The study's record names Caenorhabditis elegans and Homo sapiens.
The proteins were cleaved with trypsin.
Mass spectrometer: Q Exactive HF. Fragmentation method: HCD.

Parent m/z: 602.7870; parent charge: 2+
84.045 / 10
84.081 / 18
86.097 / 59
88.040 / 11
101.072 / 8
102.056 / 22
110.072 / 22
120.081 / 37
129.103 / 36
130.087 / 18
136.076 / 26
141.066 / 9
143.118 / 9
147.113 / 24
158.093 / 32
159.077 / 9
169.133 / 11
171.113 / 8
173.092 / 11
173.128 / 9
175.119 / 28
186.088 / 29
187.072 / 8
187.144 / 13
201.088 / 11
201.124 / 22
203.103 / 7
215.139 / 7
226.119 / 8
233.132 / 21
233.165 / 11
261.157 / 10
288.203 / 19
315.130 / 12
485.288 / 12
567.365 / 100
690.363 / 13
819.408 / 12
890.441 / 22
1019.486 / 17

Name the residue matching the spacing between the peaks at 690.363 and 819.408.
Here the gap is 129.045, a match for glutamate (E) with its residue mass of 129.043.

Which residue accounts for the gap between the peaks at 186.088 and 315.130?
Delta = 129.042; match: glutamate (E) (residue mass 129.043).

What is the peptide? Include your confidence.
{"NAEAEC[Carbamidomethyl]IELR": "99%"}

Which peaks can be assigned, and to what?
ion	m/z
immonium E-H2O	84.045
immonium L/I	86.097
immonium E	102.056
a2	158.093
y1	175.119
b2	186.088
y2	288.203
b3	315.130
y5	690.363
y6	819.408
y7	890.441
y8	1019.486

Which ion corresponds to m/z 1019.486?
You are looking at y8 at m/z 1019.486, which corresponds to the last 8 residues (EAECIELR), charge 1+.